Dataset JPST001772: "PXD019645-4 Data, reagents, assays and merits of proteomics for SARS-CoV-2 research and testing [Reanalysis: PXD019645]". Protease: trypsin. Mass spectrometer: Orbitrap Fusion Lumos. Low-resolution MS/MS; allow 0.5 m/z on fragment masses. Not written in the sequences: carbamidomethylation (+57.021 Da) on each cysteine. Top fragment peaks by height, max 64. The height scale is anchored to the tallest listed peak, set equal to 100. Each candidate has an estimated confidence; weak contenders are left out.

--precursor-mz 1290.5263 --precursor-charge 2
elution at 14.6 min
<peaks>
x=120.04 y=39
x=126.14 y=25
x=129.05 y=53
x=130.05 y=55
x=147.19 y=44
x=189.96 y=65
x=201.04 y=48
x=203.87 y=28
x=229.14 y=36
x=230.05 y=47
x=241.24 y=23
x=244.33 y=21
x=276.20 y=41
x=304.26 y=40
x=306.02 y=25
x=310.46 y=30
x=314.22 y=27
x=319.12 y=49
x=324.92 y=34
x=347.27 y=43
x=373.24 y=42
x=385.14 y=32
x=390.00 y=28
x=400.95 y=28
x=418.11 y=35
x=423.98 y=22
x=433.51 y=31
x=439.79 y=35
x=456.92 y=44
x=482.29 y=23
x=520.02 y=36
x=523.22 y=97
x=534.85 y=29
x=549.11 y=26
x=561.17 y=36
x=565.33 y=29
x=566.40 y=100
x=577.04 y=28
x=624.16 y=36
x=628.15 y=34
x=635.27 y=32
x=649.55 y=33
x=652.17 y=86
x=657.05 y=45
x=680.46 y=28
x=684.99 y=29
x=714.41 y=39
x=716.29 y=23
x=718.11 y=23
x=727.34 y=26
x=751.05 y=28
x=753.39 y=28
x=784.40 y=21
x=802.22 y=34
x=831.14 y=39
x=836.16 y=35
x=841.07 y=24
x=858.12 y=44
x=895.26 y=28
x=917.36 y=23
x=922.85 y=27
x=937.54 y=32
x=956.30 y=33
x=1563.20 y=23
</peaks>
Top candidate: (+42.01)-M(+15.99)NNFGNEEFDCHFLDEGFTAK (prob. 99%)
Modifications: acetylation on the N-terminus and oxidation on M1
Theoretical neutral mass: 2579.0369 Da
Intensity explained: 26%
Bonds covered: 8 of 20
Measured neutral mass: 2579.038 Da
Order not shown by the fragments: G5-N6, E7-D15, G17-F18, T19-A20
Labelled peaks: 523.22 -> y(5), 652.17 -> y(6), 189.96 -> b(1), 129.05 -> y(1)-18, 319.12 -> y(3), 147.19 -> y(1), 120.04 -> immonium F, 418.11 -> b(3), 565.33 -> b(4), 400.95 -> b(3)-17, 390.00 -> a(3), 922.85 -> y(15)(2+), 718.11 -> b(6)-18